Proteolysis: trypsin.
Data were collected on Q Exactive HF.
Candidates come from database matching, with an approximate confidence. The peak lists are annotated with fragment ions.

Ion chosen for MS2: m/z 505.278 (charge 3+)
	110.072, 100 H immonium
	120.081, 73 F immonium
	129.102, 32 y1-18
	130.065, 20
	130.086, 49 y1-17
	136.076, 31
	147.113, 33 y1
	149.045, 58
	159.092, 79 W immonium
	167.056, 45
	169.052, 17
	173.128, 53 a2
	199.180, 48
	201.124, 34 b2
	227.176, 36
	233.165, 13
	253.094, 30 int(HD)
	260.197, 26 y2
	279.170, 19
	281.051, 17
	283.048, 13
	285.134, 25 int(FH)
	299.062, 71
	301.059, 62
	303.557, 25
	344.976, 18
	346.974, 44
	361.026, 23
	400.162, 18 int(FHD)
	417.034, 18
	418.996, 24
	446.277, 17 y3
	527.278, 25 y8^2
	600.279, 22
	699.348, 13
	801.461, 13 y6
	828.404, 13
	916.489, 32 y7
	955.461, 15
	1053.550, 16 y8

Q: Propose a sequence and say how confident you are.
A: LSLFHDVQQWLK
Conf.: 99%

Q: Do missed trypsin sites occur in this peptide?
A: No, none.

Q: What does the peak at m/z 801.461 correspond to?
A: At m/z 801.461 the ion is y6, which denotes the last 6 residues (VQQWLK), charge 1+.

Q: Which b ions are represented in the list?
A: b2.

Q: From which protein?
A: DNA repair protein Rad50 (EQ90_10465, A0A2C9TJZ8), residues 656 to 667 (other genes whose proteins hold it: 19).